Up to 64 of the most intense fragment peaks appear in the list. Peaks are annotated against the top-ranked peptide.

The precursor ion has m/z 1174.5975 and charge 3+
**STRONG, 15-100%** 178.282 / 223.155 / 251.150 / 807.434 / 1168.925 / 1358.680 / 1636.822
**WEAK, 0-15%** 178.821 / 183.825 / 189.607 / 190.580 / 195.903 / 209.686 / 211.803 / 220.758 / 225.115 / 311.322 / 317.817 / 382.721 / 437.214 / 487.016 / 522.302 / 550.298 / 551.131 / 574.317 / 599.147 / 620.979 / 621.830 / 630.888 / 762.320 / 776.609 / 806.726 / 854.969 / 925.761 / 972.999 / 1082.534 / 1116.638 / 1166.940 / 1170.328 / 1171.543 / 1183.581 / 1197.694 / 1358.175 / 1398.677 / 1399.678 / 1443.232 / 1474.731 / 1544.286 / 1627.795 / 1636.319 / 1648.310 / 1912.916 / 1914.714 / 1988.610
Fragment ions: 1183.581 -> y(11); 1398.677 -> y(13) +NT; 1627.795 -> y(15) +TQ; 1912.916 -> y(18) +VDA; 1358.175 -> y(26)++; 1443.232 -> y(28)++ +GL; 1636.319 -> y(32)++; 251.150 -> b(2) +HL; 437.214 -> b(4) +AD; 550.298 -> b(5) +I; 807.434 -> b(8) +SGL; 1116.638 -> b(11) +PLV; 854.969 -> b(17)++; 223.155 -> a(2); 522.302 -> a(5); 1168.925 -> prec-NH3+++; 1399.678 -> y(13) isotope; 1636.822 -> y(32)++ isotope
Suggested sequence: HLADISGLPLVGADHLVDATQNTDAYTEVSASLK
Probability correct: 90%
Alternatives: -
Formula: C153H245N41O54
Share of listed intensity explained: 40%
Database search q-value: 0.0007
Protein: Aspartate ammonia-lyase (ansB, P26899)
Taxon: Bacillus subtilis
Order not fixed by the main ion series: H1-L2, A3-D4, G7-L8, P9-V11, G12-L16, D18-A19, T20-Q21, N22-T23, D24-K34

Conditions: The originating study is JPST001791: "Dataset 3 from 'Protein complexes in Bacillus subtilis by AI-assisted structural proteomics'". Derived from Bacillus subtilis subsp. subtilis str. 168. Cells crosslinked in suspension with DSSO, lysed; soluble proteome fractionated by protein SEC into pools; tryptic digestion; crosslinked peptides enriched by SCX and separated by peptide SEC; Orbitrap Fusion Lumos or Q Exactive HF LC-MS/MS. Experimental condition: strain: 168; material: cells, soluble proteome; treatment: in-cell crosslinking with DSSO; extract: crosslinked peptides enriched by cation exchange and size exclusion chromatography. Enzyme: trypsin. Instrument for these spectra: Orbitrap Fusion Lumos.